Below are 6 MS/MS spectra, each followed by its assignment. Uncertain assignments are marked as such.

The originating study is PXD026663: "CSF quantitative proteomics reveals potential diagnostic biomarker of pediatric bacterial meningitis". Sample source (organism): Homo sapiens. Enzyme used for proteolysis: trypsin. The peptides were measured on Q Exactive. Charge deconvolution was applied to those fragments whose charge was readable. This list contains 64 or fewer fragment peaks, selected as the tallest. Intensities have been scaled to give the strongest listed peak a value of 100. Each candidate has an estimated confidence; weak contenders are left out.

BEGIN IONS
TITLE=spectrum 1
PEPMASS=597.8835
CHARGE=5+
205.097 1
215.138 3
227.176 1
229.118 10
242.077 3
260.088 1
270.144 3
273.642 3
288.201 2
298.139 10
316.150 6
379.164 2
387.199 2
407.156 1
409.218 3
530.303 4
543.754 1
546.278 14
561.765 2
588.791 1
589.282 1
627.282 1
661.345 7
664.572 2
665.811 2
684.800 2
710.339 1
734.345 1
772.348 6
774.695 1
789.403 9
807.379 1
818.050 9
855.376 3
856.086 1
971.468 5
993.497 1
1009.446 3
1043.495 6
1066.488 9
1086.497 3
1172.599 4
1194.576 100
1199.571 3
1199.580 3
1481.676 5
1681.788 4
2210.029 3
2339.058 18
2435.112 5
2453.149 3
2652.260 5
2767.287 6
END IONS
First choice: IDSLLENDRQQTH(cam)MLDVMQDHFSR (prob. 10%); IDSLLENDRQQTHMLD(cam)VMQDHFSR (prob. 10%); IDSLLENDRQQTHMLDVM(cam)QDHFSR (prob. 5%); other (prob. 75%)
The doubt is over which residue is modified.
Marked peaks, assuming the first: 229.118 b2, 273.642 y4++, 298.139 b3-H2O, 316.150 b3, 409.218 y3, 546.278 y4, 734.345 y17+++, 772.348 y18+++, 1043.495 y16++, 2652.260 y21-H2O

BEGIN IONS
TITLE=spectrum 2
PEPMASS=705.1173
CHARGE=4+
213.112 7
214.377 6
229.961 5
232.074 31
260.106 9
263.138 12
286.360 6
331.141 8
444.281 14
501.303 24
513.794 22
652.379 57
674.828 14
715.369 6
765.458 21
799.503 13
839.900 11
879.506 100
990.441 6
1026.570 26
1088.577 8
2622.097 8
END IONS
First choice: LVRPADINFLAC(cam)VMEC(cam)EGK(cam)LPSLK (prob. 30%); other (prob. 70%)
Marked peaks: 232.074 internal AC(cam), 260.106 internal C(cam)V, 331.141 internal AC(cam)V, 444.281 y4, 513.794 b9++, 652.379 b6, 674.828 y11++, 715.369 y12-H2O++, 765.458 b7, 799.503 y7, 839.900 y14++, 879.506 b8, 1026.570 b9, 1088.577 y9

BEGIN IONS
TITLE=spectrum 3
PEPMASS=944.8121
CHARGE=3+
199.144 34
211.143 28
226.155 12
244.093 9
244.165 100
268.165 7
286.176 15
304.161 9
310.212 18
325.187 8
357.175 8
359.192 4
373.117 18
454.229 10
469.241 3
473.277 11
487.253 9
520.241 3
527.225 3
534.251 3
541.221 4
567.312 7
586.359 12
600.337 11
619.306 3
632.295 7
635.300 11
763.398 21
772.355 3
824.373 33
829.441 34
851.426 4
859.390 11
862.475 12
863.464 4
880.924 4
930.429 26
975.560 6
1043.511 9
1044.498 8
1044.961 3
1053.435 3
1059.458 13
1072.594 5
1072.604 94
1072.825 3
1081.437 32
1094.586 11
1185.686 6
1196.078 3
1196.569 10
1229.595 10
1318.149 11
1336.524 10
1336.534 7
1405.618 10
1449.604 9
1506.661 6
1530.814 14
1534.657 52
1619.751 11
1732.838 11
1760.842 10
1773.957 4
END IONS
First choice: VVSMDENFHPLNELIPLVYIQDPK with a sodium ion in place of a proton (+21.982 Da) (unlocalised) (prob. 90%)
Marked peaks: 199.144 b2, 211.143 internal PL, 226.155 y2-H2O, 244.093 internal EN, 244.165 y2, 268.165 b3-H2O, 286.176 b3, 310.212 internal PLV, 325.187 internal PLN, 357.175 internal LNE, 359.192 y3, 454.229 internal PLNE, 469.241 y4-H2O, 473.277 internal PLVY, 487.253 y4, 520.241 internal YIQD, 541.221 b9++, 567.312 internal PLNEL, 586.359 internal PLVYI, 600.337 y5, 763.398 y6, 824.373 b14++, 880.924 b15++, 1072.604 y9, 1081.437 b9, 1185.686 y10, 1405.618 b12, 1506.661 a13, 1534.657 b13, 1732.838 a15, 1760.842 b15

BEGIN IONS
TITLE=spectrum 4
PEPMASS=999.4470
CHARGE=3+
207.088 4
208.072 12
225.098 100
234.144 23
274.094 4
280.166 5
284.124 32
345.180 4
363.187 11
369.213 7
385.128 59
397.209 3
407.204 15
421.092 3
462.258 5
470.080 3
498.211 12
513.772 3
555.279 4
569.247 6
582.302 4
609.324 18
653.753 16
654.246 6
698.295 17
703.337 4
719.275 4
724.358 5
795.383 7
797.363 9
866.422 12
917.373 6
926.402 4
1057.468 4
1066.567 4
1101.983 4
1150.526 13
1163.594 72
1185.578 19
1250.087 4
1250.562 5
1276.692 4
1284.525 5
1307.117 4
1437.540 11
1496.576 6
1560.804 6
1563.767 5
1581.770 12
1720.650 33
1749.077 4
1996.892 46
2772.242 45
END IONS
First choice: SHC(cam)IAEVENDEMPADLPSLAADFVESK with a sodium ion in place of a proton (+21.982 Da) (unlocalised) (prob. 90%)
Marked peaks: 207.088 b2-H2O, 225.098 b2, 234.144 y2, 284.124 internal PAD, 345.180 y3-H2O, 363.187 y3, 369.213 internal PSLA, 385.128 b3, 397.209 internal PADL, 462.258 y4, 498.211 b4, 555.279 internal PSLAAD, 569.247 b5, 582.302 y11++, 609.324 y5, 653.753 b11++, 698.295 b6, 719.275 b12++, 724.358 y6, 795.383 y7, 797.363 b7, 866.422 y8, 917.373 b16++, 926.402 b8, 1163.594 y11, 1276.692 y12, 1437.540 b12, 1720.650 b15, 2772.242 y25

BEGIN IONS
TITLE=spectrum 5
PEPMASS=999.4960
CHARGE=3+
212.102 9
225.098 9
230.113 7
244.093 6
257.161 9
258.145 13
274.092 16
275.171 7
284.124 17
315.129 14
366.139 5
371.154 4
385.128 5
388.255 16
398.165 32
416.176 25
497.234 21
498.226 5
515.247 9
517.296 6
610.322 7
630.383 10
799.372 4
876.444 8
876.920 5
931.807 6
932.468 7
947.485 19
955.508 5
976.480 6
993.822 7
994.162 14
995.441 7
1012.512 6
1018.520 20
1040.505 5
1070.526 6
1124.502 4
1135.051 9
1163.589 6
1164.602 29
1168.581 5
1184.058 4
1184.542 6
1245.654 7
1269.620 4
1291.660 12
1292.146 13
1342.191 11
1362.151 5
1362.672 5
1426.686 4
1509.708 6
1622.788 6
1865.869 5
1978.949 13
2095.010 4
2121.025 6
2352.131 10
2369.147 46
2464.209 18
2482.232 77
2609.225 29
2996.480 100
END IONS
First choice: ADQTVLTEDEKKELENLAAMDLELQK with a sodium ion in place of a proton (+21.982 Da) (unlocalised) (prob. 90%)
Marked peaks: 212.102 internal QT-H2O, 230.113 internal QT, 244.093 internal DQ, 257.161 y2-H2O, 258.145 y2-NH3, 275.171 y2, 315.129 b3, 388.255 y3, 398.165 b4-H2O, 416.176 b4, 497.234 b5-H2O, 515.247 b5, 517.296 y4, 610.322 b6-H2O, 630.383 y5, 876.444 y7, 947.485 y8, 993.822 precursor-NH3+++, 994.162 precursor-NH3+++ isotope, 1018.520 y9, 1184.058 b21++, 1245.654 y11, 1509.708 b13, 1622.788 b14, 1865.869 b16, 1978.949 b17, 2121.025 b19, 2352.131 y20-NH3, 2369.147 y20, 2464.209 y21-H2O, 2482.232 y21, 2609.225 b23, 2996.480 precursor

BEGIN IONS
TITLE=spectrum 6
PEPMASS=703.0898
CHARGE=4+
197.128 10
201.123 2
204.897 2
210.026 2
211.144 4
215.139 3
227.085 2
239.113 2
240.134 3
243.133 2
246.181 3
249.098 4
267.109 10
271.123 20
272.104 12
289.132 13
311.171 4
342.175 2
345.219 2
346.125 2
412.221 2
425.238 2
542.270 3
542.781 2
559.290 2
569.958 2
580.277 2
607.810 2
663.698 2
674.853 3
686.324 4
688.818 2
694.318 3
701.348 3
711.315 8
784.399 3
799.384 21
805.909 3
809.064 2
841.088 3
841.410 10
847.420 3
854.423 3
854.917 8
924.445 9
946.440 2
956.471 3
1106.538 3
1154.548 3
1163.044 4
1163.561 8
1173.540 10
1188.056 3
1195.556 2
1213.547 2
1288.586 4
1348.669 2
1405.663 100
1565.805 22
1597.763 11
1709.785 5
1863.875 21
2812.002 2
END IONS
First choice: C(cam)KPVNTFVHEPLVDVQNVC(cam)FQEK and a sodium ion in place of a proton (+21.982 Da), position not fixed by the fragments (prob. 40%); other (prob. 60%)
Marked peaks: 243.133 b4++, 271.123 b2-H2O, 272.104 b2-NH3, 289.132 b2, 311.171 internal PVN, 342.175 internal VQN, 412.221 internal PVNT, 425.238 internal PLVD, 542.270 b9++, 559.290 internal PVNTF, 694.318 y11++, 799.384 y13++, 841.088 y21+++, 847.420 b7, 854.917 y14-H2O++, 1154.548 y19-NH3++, 1163.044 y19++, 1173.540 y9, 1195.556 b10-NH3, 1597.763 y13, 1709.785 y14-NH3, 1863.875 y15